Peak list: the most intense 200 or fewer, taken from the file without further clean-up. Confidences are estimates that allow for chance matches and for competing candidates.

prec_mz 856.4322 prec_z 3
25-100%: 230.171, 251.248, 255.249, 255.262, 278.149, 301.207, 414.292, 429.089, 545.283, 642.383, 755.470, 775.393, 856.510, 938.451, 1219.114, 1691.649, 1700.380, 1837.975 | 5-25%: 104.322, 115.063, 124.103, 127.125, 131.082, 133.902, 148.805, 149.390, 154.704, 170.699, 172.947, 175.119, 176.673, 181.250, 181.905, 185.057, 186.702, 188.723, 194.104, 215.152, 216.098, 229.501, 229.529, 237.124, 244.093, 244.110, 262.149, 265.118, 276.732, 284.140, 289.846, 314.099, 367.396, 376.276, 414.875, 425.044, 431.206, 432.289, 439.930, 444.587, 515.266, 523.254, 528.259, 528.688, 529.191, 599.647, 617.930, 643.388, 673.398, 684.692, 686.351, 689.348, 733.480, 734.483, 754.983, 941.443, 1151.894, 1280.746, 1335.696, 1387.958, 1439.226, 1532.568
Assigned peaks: y1 = 175.12 | y2 = 262.15 | y4 = 545.28 | y6 = 775.39 | y7 = 938.45 | b1 = 301.21 | b2 = 414.29 | b4 = 642.38 | b5 = 755.47 | y3-NH3 = 431.21 | y4-NH3 = 528.26 | cleaved tag = 230.17 | reporter = 127.13 | b4 13C = 643.39
Peptide candidates:
1. [TMT6plex]-ALPMLTSQDNEVTYMVPWSR (0.90)
Elemental formula: C111[13C]4H180N27[15N]O34S2 | Error: -0.6 ppm | Share of listed intensity explained: 31% | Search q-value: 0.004

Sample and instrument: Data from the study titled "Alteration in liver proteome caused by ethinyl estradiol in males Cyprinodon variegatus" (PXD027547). The sample originates from Cyprinodon variegatus. The protease used was trypsin. The instrument was LTQ Orbitrap Elite.